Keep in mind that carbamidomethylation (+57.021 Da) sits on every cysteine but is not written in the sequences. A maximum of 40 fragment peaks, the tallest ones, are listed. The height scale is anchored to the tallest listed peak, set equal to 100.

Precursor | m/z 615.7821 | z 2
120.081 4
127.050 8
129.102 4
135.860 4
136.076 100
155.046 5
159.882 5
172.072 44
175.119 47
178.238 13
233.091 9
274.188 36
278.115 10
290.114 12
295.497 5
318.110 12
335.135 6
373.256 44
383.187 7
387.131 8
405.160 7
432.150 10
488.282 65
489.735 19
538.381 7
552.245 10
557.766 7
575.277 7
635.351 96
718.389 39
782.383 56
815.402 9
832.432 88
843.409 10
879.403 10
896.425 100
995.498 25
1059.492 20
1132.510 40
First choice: GNYNM[Oxidation]FDVVR
Probability: 0.99
Next best: n/a
PTMs: oxidation on M5 | Mass error: -0.2 ppm | Bonds covered: 8 of 9 | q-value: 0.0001 | Residues whose order the peaks leave open: G1-N2
Ions assigned: Imm-Y 136.076 | y7+ 896.425 | y5+ 635.351 | y7-CH4SO+ 832.432 | y4+ 488.282 | y6+ 782.383 | y1+ 175.119 | y3+ 373.256 | b2+ 172.072 | y6-CH4SO+ 718.389 | y2+ 274.188 | y8-CH4SO+ 995.498 | y8+ 1059.492 | b3-NH3+ 318.110 | internal-NY 278.115 | y7-NH3+ 879.403 | b4-NH3+ 432.150 | y6-NH3++ 383.187 | b3+ 335.135 | b2-NH3+ 155.046 | Imm-F 120.081

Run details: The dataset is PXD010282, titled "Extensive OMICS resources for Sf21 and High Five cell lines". Organisms in this study: Spodoptera frugiperda and Trichoplusia ni. Recorded for this sample: strain: High Five; material: cells; extract: tryptic peptides, high pH reversed-phase prefractionated; method: MaxQuant Andromeda peak list, HCD FTMS. The digestion used trypsin. These are deconvoluted peaks, so an ion of higher charge, the precursor included, can appear at its 1+ m/z.